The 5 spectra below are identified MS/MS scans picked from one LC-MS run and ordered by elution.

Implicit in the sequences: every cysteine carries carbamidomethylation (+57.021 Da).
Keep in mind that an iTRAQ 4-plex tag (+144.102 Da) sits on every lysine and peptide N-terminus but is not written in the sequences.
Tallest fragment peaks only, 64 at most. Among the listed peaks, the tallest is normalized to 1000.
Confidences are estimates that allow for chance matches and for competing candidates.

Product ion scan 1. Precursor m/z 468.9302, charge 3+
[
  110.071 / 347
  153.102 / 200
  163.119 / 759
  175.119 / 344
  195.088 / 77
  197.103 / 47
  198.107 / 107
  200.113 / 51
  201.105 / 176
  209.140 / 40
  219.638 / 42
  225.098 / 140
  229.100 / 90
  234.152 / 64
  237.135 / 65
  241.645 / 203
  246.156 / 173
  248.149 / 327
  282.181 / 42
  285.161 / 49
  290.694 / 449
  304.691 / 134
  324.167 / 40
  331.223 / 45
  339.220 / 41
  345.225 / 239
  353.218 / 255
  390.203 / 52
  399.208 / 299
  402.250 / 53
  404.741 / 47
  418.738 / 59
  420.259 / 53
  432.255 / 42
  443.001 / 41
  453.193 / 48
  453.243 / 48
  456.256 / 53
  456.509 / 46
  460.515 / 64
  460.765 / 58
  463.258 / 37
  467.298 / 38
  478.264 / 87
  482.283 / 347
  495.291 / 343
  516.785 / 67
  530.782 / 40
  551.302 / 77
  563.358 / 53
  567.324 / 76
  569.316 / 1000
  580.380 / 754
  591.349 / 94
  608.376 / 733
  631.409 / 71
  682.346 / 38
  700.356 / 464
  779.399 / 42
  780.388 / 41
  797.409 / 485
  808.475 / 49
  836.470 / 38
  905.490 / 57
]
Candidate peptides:
#1 RHGIPMSHVAR (prob. 99%)
Share of listed intensity explained: 76%
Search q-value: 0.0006
Protein: Low molecular weight phosphotyrosine protein phosphatase (ACP1, P24666)
Residues: 66-76
Interpreted peaks:
[
  110.071 / 347 [imm H]
  153.102 / 200 [unassigned]
  163.119 / 759 [unassigned]
  175.119 / 344 [y1]
  195.088 / 77 [int(HG)]
  197.103 / 47 [int(SH-CO)]
  198.107 / 107 [unassigned]
  200.113 / 51 [unassigned]
  201.105 / 176 [int(PM-CO)]
  209.140 / 40 [int(HV-CO)]
  219.638 / 42 [b2(2+)]
  225.098 / 140 [int(SH)]
  229.100 / 90 [int(PM)]
  234.152 / 64 [unassigned]
  237.135 / 65 [int(HV)]
  241.645 / 203 [y4(2+)]
  246.156 / 173 [y2]
  248.149 / 327 [b3(2+)]
  282.181 / 42 [unassigned]
  285.161 / 49 [y5(2+)]
  290.694 / 449 [unassigned]
  304.691 / 134 [b4(2+)]
  324.167 / 40 [int(SHV)]
  331.223 / 45 [unassigned]
  339.220 / 41 [unassigned]
  345.225 / 239 [y3]
  353.218 / 255 [b5(2+)]
  390.203 / 52 [y7-H2O(2+)]
  399.208 / 299 [y7(2+)]
  402.250 / 53 [unassigned]
  404.741 / 47 [unassigned]
  418.738 / 59 [b6(2+)]
  420.259 / 53 [b2-H2O]
  432.255 / 42 [unassigned]
  443.001 / 41 [unassigned]
  453.193 / 48 [int(PMSH)]
  453.243 / 48 [unassigned]
  456.256 / 53 [unassigned]
  456.509 / 46 [unassigned]
  460.515 / 64 [unassigned]
  460.765 / 58 [unassigned]
  463.258 / 37 [parent-NH3(3+)]
  467.298 / 38 [a3]
  478.264 / 87 [b3-NH3]
  482.283 / 347 [y4]
  495.291 / 343 [b3]
  516.785 / 67 [unassigned]
  530.782 / 40 [b8(2+)]
  551.302 / 77 [y5-H2O]
  563.358 / 53 [unassigned]
  567.324 / 76 [unassigned]
  569.316 / 1000 [y5]
  580.380 / 754 [a4]
  591.349 / 94 [b4-NH3]
  608.376 / 733 [b4]
  631.409 / 71 [unassigned]
  682.346 / 38 [y6-H2O]
  700.356 / 464 [y6]
  779.399 / 42 [y7-H2O]
  780.388 / 41 [y7-NH3]
  797.409 / 485 [y7]
  808.475 / 49 [a6]
  836.470 / 38 [b6]
  905.490 / 57 [b7-H2O]
]

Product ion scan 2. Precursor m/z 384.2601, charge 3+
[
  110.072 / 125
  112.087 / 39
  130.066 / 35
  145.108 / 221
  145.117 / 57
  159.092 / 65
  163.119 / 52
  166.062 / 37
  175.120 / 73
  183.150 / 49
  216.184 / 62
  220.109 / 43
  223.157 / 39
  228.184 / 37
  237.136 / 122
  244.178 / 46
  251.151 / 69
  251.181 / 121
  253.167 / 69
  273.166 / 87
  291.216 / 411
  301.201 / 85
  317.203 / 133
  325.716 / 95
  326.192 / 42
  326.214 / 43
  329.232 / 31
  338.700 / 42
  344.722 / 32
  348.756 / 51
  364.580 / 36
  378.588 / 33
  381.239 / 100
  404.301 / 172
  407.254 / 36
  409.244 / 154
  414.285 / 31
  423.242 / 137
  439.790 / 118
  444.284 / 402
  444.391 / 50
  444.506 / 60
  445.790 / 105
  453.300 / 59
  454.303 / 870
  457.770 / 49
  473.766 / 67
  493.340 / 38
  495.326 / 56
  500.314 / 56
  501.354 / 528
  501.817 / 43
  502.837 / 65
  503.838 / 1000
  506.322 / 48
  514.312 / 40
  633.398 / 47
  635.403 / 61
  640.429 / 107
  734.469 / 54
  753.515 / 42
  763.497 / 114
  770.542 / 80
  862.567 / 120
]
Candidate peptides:
#1 VHLRPLK (prob. 99%)
Share of listed intensity explained: 48%
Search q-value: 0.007
Protein: Mitochondrial inner membrane m-AAA protease component AFG3L2 (AFG3L2, Q9Y4W6)
Residues: 489-495
Interpreted peaks:
[
  110.072 / 125 [imm H]
  112.087 / 39 [imm R-NH3]
  130.066 / 35 [unassigned]
  145.108 / 221 [tag ion]
  145.117 / 57 [unassigned]
  159.092 / 65 [unassigned]
  163.119 / 52 [unassigned]
  166.062 / 37 [unassigned]
  175.120 / 73 [unassigned]
  183.150 / 49 [unassigned]
  216.184 / 62 [a1]
  220.109 / 43 [unassigned]
  223.157 / 39 [int(HL-CO)]
  228.184 / 37 [unassigned]
  237.136 / 122 [unassigned]
  244.178 / 46 [b1]
  251.151 / 69 [int(HL)]
  251.181 / 121 [y3(2+)]
  253.167 / 69 [unassigned]
  273.166 / 87 [unassigned]
  291.216 / 411 [y1]
  301.201 / 85 [unassigned]
  317.203 / 133 [b4-NH3(2+)]
  325.716 / 95 [b4(2+)]
  326.192 / 42 [unassigned]
  326.214 / 43 [b4(2+) 13C]
  329.232 / 31 [y4(2+)]
  338.700 / 42 [unassigned]
  344.722 / 32 [unassigned]
  348.756 / 51 [unassigned]
  364.580 / 36 [unassigned]
  378.588 / 33 [parent-NH3(3+)]
  381.239 / 100 [b2]
  404.301 / 172 [y2]
  407.254 / 36 [int(HLR)]
  409.244 / 154 [unassigned]
  414.285 / 31 [unassigned]
  423.242 / 137 [unassigned]
  439.790 / 118 [unassigned]
  444.284 / 402 [unassigned]
  444.391 / 50 [unassigned]
  444.506 / 60 [unassigned]
  445.790 / 105 [y6-NH3(2+)]
  453.300 / 59 [unassigned]
  454.303 / 870 [y6(2+)]
  457.770 / 49 [unassigned]
  473.766 / 67 [unassigned]
  493.340 / 38 [unassigned]
  495.326 / 56 [unassigned]
  500.314 / 56 [unassigned]
  501.354 / 528 [y3]
  501.817 / 43 [unassigned]
  502.837 / 65 [unassigned]
  503.838 / 1000 [unassigned]
  506.322 / 48 [unassigned]
  514.312 / 40 [unassigned]
  633.398 / 47 [b4-NH3]
  635.403 / 61 [unassigned]
  640.429 / 107 [y4-NH3]
  734.469 / 54 [unassigned]
  753.515 / 42 [y5-NH3]
  763.497 / 114 [unassigned]
  770.542 / 80 [y5]
  862.567 / 120 [unassigned]
]

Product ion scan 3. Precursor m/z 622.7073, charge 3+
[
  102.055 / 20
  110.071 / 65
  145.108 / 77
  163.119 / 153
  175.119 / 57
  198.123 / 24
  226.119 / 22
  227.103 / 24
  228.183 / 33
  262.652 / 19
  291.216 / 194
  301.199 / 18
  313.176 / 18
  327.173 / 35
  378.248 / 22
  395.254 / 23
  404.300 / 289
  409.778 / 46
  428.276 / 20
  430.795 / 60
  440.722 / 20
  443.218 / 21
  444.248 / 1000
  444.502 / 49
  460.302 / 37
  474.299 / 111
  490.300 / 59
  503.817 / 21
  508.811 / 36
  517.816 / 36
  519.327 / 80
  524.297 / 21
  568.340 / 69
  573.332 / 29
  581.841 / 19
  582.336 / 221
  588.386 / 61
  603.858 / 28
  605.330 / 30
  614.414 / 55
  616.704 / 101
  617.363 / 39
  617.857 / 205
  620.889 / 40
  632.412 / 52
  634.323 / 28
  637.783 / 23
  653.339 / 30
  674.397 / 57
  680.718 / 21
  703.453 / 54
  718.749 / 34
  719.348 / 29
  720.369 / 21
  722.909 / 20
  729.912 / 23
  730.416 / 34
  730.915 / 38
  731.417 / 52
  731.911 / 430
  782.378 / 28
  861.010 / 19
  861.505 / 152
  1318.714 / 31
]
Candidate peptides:
#1 KKEESEALDIK (prob. 99%)
Share of listed intensity explained: 43%
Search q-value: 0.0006
Protein: Tensin-4 (TNS4, Q8IZW8)
Residues: 139-149
Interpreted peaks:
[
  102.055 / 20 [imm E]
  110.071 / 65 [unassigned]
  145.108 / 77 [tag ion]
  163.119 / 153 [unassigned]
  175.119 / 57 [unassigned]
  198.123 / 24 [unassigned]
  226.119 / 22 [unassigned]
  227.103 / 24 [unassigned]
  228.183 / 33 [unassigned]
  262.652 / 19 [unassigned]
  291.216 / 194 [y1]
  301.199 / 18 [unassigned]
  313.176 / 18 [unassigned]
  327.173 / 35 [unassigned]
  378.248 / 22 [unassigned]
  395.254 / 23 [unassigned]
  404.300 / 289 [y2]
  409.778 / 46 [b3(2+)]
  428.276 / 20 [unassigned]
  430.795 / 60 [unassigned]
  440.722 / 20 [unassigned]
  443.218 / 21 [unassigned]
  444.248 / 1000 [unassigned]
  444.502 / 49 [unassigned]
  460.302 / 37 [unassigned]
  474.299 / 111 [b4(2+)]
  490.300 / 59 [unassigned]
  503.817 / 21 [unassigned]
  508.811 / 36 [b5-H2O(2+)]
  517.816 / 36 [b5(2+)]
  519.327 / 80 [y3]
  524.297 / 21 [unassigned]
  568.340 / 69 [unassigned]
  573.332 / 29 [b6-H2O(2+)]
  581.841 / 19 [unassigned]
  582.336 / 221 [b6(2+)]
  588.386 / 61 [unassigned]
  603.858 / 28 [unassigned]
  605.330 / 30 [unassigned]
  614.414 / 55 [unassigned]
  616.704 / 101 [parent-H2O(3+)]
  617.363 / 39 [unassigned]
  617.857 / 205 [b7(2+)]
  620.889 / 40 [unassigned]
  632.412 / 52 [y4]
  634.323 / 28 [unassigned]
  637.783 / 23 [unassigned]
  653.339 / 30 [unassigned]
  674.397 / 57 [b8(2+)]
  680.718 / 21 [unassigned]
  703.453 / 54 [y5]
  718.749 / 34 [unassigned]
  719.348 / 29 [unassigned]
  720.369 / 21 [unassigned]
  722.909 / 20 [b9-H2O(2+)]
  729.912 / 23 [unassigned]
  730.416 / 34 [unassigned]
  730.915 / 38 [unassigned]
  731.417 / 52 [unassigned]
  731.911 / 430 [b9(2+)]
  782.378 / 28 [unassigned]
  861.010 / 19 [unassigned]
  861.505 / 152 [unassigned]
  1318.714 / 31 [unassigned]
]

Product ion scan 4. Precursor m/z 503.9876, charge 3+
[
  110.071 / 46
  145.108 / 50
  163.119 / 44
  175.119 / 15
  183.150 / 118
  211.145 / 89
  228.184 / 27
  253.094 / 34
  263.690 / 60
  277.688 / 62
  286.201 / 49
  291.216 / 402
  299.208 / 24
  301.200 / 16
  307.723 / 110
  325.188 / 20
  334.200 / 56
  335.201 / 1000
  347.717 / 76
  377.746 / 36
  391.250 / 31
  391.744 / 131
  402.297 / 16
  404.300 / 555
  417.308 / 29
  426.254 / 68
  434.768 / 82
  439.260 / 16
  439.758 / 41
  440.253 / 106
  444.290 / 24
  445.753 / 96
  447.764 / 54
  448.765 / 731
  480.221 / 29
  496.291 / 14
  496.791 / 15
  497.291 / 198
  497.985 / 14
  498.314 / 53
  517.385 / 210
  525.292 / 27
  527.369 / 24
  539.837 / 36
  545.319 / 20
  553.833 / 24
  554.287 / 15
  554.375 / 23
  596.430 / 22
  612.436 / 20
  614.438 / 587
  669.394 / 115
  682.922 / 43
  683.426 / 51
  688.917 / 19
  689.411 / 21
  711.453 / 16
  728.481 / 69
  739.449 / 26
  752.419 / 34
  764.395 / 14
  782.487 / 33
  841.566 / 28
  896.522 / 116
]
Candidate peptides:
#1 KHDLNPLIK (prob. 99%)
Share of listed intensity explained: 81%
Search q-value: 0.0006
Protein: Cation-independent mannose-6-phosphate receptor (IGF2R, P11717)
Residues: 183-191
Interpreted peaks:
[
  110.071 / 46 [imm H]
  145.108 / 50 [tag ion]
  163.119 / 44 [unassigned]
  175.119 / 15 [unassigned]
  183.150 / 118 [int(PL-CO)]
  211.145 / 89 [int(PL)]
  228.184 / 27 [unassigned]
  253.094 / 34 [int(HD)]
  263.690 / 60 [unassigned]
  277.688 / 62 [b2(2+)]
  286.201 / 49 [unassigned]
  291.216 / 402 [y1]
  299.208 / 24 [y4-NH3(2+)]
  301.200 / 16 [unassigned]
  307.723 / 110 [y4(2+)]
  325.188 / 20 [int(LNP)]
  334.200 / 56 [unassigned]
  335.201 / 1000 [b3(2+)]
  347.717 / 76 [unassigned]
  377.746 / 36 [unassigned]
  391.250 / 31 [unassigned]
  391.744 / 131 [b4(2+)]
  402.297 / 16 [unassigned]
  404.300 / 555 [y2]
  417.308 / 29 [b1]
  426.254 / 68 [unassigned]
  434.768 / 82 [unassigned]
  439.260 / 16 [unassigned]
  439.758 / 41 [b5-H2O(2+)]
  440.253 / 106 [b5-NH3(2+)]
  444.290 / 24 [unassigned]
  445.753 / 96 [unassigned]
  447.764 / 54 [unassigned]
  448.765 / 731 [b5(2+)]
  480.221 / 29 [int(HDLN)]
  496.291 / 14 [unassigned]
  496.791 / 15 [unassigned]
  497.291 / 198 [b6(2+)]
  497.985 / 14 [parent-H2O(3+)]
  498.314 / 53 [parent-NH3(3+)]
  517.385 / 210 [y3]
  525.292 / 27 [unassigned]
  527.369 / 24 [unassigned]
  539.837 / 36 [unassigned]
  545.319 / 20 [b7-NH3(2+)]
  553.833 / 24 [b7(2+)]
  554.287 / 15 [unassigned]
  554.375 / 23 [unassigned]
  596.430 / 22 [y4-H2O]
  612.436 / 20 [unassigned]
  614.438 / 587 [y4]
  669.394 / 115 [b3]
  682.922 / 43 [unassigned]
  683.426 / 51 [unassigned]
  688.917 / 19 [unassigned]
  689.411 / 21 [unassigned]
  711.453 / 16 [y5-NH3]
  728.481 / 69 [y5]
  739.449 / 26 [unassigned]
  752.419 / 34 [unassigned]
  764.395 / 14 [unassigned]
  782.487 / 33 [unassigned]
  841.566 / 28 [y6]
  896.522 / 116 [b5]
]

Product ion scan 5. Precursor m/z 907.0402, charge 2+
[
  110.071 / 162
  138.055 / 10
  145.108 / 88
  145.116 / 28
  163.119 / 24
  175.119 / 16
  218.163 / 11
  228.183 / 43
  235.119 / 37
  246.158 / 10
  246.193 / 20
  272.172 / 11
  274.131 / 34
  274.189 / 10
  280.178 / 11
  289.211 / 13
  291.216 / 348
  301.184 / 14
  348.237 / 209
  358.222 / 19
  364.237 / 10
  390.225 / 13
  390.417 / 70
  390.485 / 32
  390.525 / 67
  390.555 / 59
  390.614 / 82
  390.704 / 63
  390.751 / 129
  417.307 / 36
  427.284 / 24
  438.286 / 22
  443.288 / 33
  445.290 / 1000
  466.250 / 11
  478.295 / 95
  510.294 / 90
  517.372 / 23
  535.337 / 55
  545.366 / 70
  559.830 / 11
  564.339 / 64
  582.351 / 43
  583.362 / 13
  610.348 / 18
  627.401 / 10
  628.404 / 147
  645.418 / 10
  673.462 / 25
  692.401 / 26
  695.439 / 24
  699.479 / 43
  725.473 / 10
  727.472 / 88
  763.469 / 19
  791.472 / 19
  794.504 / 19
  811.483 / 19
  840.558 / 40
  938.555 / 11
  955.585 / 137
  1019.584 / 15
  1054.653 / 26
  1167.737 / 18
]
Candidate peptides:
#1 KQM[Oxidation]VIDVLHPGK (prob. 99%)
Share of listed intensity explained: 71%
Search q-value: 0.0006
Protein: Small ribosomal subunit protein eS24 (RPS24, P62847)
Residues: 21-32
Interpreted peaks:
[
  110.071 / 162 [imm H]
  138.055 / 10 [unassigned]
  145.108 / 88 [tag ion]
  145.116 / 28 [unassigned]
  163.119 / 24 [unassigned]
  175.119 / 16 [unassigned]
  218.163 / 11 [unassigned]
  228.183 / 43 [unassigned]
  235.119 / 37 [int(HP)]
  246.158 / 10 [unassigned]
  246.193 / 20 [unassigned]
  272.172 / 11 [unassigned]
  274.131 / 34 [unassigned]
  274.189 / 10 [y1-NH3]
  280.178 / 11 [unassigned]
  289.211 / 13 [unassigned]
  291.216 / 348 [y1]
  301.184 / 14 [unassigned]
  348.237 / 209 [y2]
  358.222 / 19 [unassigned]
  364.237 / 10 [unassigned]
  390.225 / 13 [unassigned]
  390.417 / 70 [unassigned]
  390.485 / 32 [unassigned]
  390.525 / 67 [unassigned]
  390.555 / 59 [unassigned]
  390.614 / 82 [unassigned]
  390.704 / 63 [unassigned]
  390.751 / 129 [unassigned]
  417.307 / 36 [b1]
  427.284 / 24 [y3-H2O]
  438.286 / 22 [unassigned]
  443.288 / 33 [unassigned]
  445.290 / 1000 [y3]
  466.250 / 11 [unassigned]
  478.295 / 95 [unassigned]
  510.294 / 90 [b6(2+)]
  517.372 / 23 [a2]
  535.337 / 55 [unassigned]
  545.366 / 70 [b2]
  559.830 / 11 [b7(2+)]
  564.339 / 64 [y4-H2O]
  582.351 / 43 [y4]
  583.362 / 13 [y4 13C]
  610.348 / 18 [unassigned]
  627.401 / 10 [unassigned]
  628.404 / 147 [b3-CH4SO]
  645.418 / 10 [unassigned]
  673.462 / 25 [unassigned]
  692.401 / 26 [b3]
  695.439 / 24 [y5]
  699.479 / 43 [unassigned]
  725.473 / 10 [unassigned]
  727.472 / 88 [b4-CH4SO]
  763.469 / 19 [a4]
  791.472 / 19 [b4]
  794.504 / 19 [y6]
  811.483 / 19 [unassigned]
  840.558 / 40 [b5-CH4SO]
  938.555 / 11 [unassigned]
  955.585 / 137 [b6-CH4SO]
  1019.584 / 15 [b6]
  1054.653 / 26 [b7-CH4SO]
  1167.737 / 18 [b8-CH4SO]
]

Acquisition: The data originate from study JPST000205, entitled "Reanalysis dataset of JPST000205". This one is from Homo sapiens. Recorded for this sample: strain: HCT116; material: cells; health: colorectal cancer; itraq mix: metastatic clone (116, 117) vs non-metastatic parent clone (114, 115). Digestion: trypsin. Acquisition instrument: LTQ Orbitrap Velos.